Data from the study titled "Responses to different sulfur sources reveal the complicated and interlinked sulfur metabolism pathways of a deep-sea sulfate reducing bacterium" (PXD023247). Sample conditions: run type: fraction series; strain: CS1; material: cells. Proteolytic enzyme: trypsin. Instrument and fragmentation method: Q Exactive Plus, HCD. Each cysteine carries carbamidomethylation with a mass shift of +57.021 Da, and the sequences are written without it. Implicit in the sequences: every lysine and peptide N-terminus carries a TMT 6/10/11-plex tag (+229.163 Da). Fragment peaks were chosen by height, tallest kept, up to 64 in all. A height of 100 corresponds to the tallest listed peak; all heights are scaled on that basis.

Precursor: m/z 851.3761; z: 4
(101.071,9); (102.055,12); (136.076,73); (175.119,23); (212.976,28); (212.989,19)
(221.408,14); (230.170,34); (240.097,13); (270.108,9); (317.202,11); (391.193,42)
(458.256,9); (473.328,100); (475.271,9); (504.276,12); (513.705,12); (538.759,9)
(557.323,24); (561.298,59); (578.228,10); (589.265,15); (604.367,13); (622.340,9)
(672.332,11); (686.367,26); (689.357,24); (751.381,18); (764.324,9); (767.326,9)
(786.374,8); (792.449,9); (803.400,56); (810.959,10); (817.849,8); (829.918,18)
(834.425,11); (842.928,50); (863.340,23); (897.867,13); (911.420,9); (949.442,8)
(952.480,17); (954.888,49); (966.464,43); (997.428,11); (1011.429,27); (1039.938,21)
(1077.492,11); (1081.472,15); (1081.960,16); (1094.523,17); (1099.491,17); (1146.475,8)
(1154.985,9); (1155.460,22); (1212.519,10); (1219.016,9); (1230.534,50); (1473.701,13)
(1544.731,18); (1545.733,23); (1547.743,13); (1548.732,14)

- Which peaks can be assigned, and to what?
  {"175.119": "y1 +R", "391.193": "y3 +SE", "504.276": "y4 +L", "561.298": "y5 +G", "689.357": "y6 +Q", "803.400": "y7 +N", "966.464": "y8 +Y", "1094.523": "y9 +Q", "589.265": "b3 +EN[Deamidated]D", "863.340": "b5 +CN", "767.326": "b11^2+", "817.849": "b12^2+ +T", "897.867": "b13^2+ +C", "954.888": "b14^2+ +N", "1011.429": "b15^2+ +I", "1039.938": "b16^2+ +G", "1154.985": "b18^2+ +TE", "1219.016": "b19^2+ +Q", "672.332": "y6-NH3", "786.374": "y7-NH3", "949.442": "y8-NH3", "1077.492": "y9-NH3", "538.759": "y9-H2O^2+", "1081.960": "b17-NH3^2+", "1146.475": "b18-NH3^2+", "101.071": "imm(Q)", "102.055": "imm(E)", "136.076": "imm(Y)", "230.170": "cleaved tag"}

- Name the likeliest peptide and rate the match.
  EN[Deamidated]DCNYELAGHTCNIGTEQYNQGLSER
Probability correct: 95%

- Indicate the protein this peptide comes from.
  OmpA-like domain-containing protein (DQK91_12675, A0A6P1ZG84), residues 263 to 289.

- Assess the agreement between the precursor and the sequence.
  m/z calculated: 851.3755. Resulting error: +0.7 ppm.